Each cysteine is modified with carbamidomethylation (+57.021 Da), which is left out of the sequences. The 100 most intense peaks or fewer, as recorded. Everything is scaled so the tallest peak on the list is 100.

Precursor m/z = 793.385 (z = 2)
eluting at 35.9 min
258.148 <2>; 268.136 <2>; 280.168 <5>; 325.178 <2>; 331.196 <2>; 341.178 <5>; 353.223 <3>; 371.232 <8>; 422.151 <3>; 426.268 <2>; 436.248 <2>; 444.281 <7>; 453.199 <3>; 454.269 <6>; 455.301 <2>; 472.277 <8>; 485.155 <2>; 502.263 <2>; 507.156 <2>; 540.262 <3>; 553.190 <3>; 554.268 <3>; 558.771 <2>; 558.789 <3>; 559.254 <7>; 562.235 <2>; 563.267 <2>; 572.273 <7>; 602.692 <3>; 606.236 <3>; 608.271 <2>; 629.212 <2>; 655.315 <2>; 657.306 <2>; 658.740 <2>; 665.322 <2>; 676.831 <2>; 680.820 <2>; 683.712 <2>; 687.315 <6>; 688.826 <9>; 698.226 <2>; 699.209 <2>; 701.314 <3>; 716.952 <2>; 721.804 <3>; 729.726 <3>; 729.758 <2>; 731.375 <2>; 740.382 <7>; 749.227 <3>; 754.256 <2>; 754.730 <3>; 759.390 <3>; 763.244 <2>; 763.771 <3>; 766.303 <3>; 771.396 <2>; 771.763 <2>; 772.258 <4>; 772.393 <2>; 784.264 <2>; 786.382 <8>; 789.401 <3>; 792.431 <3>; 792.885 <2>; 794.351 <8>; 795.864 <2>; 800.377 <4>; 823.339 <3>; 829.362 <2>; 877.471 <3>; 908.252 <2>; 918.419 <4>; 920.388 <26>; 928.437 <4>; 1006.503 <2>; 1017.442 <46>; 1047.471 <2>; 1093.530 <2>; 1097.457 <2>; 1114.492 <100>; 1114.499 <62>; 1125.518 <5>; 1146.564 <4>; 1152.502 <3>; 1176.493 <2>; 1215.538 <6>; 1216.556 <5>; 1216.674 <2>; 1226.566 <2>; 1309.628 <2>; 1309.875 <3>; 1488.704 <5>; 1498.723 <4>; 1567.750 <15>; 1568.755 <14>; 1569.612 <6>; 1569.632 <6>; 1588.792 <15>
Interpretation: GSILTPPPAENCSSR
Estimated probability: 90%
Not ruled out: none
Chemical formula: C65H108N20O24S
Theoretical neutral mass: 1584.7566 Da
Intensity explained: 38%
Backbone bonds with an ion: 6 of 14
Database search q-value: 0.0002
Observed mass: 1584.755 Da
Residues whose order the peaks leave open: G1-I3, A9-R15
Fragment assignments: b3 (258.15); b4-H2O (353.22); b4 (371.23); a5 (444.28); b5-H2O (454.27); b5 (472.28); y5-NH3 (606.24); y11(2+) (608.27); y7 (823.34); y8 (920.39); y9 (1017.44); y10-NH3 (1097.46); y10 (1114.49); y11 (1215.54)

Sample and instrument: The enzyme used for digestion was trypsin. Instrument = timsTOF Pro.